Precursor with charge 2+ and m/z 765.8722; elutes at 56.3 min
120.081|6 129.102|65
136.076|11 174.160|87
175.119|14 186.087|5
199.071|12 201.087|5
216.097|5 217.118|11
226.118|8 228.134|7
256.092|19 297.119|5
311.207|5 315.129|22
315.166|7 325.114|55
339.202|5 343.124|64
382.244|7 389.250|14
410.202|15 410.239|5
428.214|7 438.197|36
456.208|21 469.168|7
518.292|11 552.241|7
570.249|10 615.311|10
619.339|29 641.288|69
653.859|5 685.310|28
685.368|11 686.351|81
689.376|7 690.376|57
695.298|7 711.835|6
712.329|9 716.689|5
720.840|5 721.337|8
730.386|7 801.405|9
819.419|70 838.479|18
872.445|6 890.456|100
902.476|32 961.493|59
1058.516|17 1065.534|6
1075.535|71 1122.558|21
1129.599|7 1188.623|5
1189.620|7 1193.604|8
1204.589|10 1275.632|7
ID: TN[-17.0265]GSLNAAEATETLR
Confidence in the match: leaning
Other candidates: none
Observed mass: 1529.730 Da
Identified fragments:
120.081|6[?] 129.102|65[?]
136.076|11[?] 174.160|87[?]
175.119|14[y1] 186.087|5[internal NA]
199.071|12[b2] 201.087|5[internal AE]
216.097|5[?] 217.118|11[?]
226.118|8[?] 228.134|7[internal LN]
256.092|19[b3] 297.119|5[?]
311.207|5[?] 315.129|22[a4]
315.166|7[internal SLN] 325.114|55[b4-H2O]
339.202|5[?] 343.124|64[b4]
382.244|7[?] 389.250|14[y3]
410.202|15[?] 410.239|5[?]
428.214|7[a5] 438.197|36[b5-H2O]
456.208|21[b5] 469.168|7[?]
518.292|11[y4] 552.241|7[b6-H2O]
570.249|10[b6] 615.311|10[?]
619.339|29[y5] 641.288|69[b7]
653.859|5[?] 685.310|28[?]
685.368|11[?] 686.351|81[?]
689.376|7[?] 690.376|57[y6]
695.298|7[b8-NH3] 711.835|6[?]
712.329|9[b8] 716.689|5[?]
720.840|5[?] 721.337|8[?]
730.386|7[?] 801.405|9[y7-H2O]
819.419|70[y7] 838.479|18[?]
872.445|6[y8-H2O] 890.456|100[y8]
902.476|32[?] 961.493|59[y9]
1058.516|17[y10-NH3] 1065.534|6[?]
1075.535|71[y10] 1122.558|21[?]
1129.599|7[?] 1188.623|5[y11]
1189.620|7[y11 isotope] 1193.604|8[?]
1204.589|10[?] 1275.632|7[?]

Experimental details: The digesting enzyme was trypsin. Instrument for these spectra: Q Exactive HF.